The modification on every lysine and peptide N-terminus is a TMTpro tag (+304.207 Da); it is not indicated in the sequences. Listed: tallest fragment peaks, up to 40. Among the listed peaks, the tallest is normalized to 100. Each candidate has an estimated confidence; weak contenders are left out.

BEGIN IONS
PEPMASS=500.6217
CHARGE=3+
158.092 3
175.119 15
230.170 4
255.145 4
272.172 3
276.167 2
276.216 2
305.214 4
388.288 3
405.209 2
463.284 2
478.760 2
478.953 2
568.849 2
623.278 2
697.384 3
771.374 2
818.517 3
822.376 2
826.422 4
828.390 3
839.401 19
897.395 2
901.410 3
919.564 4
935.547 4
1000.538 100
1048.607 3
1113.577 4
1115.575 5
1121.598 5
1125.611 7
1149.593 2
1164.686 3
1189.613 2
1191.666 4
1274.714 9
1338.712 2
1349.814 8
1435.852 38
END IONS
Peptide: M[Oxidation]ETNKPR
Assignment confidence: highly likely, 90%
Mods: oxidation on M1
Error: +0.7 ppm
Explained intensity: 14%
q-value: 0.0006
Protein match: ATP-dependent RNA helicase DHX29 (Dhx29, Q6PGC1)
Protein's organism: Mus musculus
Order taken from the database: N4-K5
Identified fragments:
  175.12 y1
  272.17 y2
  818.52 y4
  919.56 y5
  1048.61 y6
  158.09 y1-NH3
  255.15 y2-NH3
  1164.69 b5-CH4SO
  305.21 intact tag

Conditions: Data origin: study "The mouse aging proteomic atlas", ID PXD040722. Taxonomy: Mus musculus. Proteolytic enzyme: trypsin. Instrument = Orbitrap Fusion Lumos.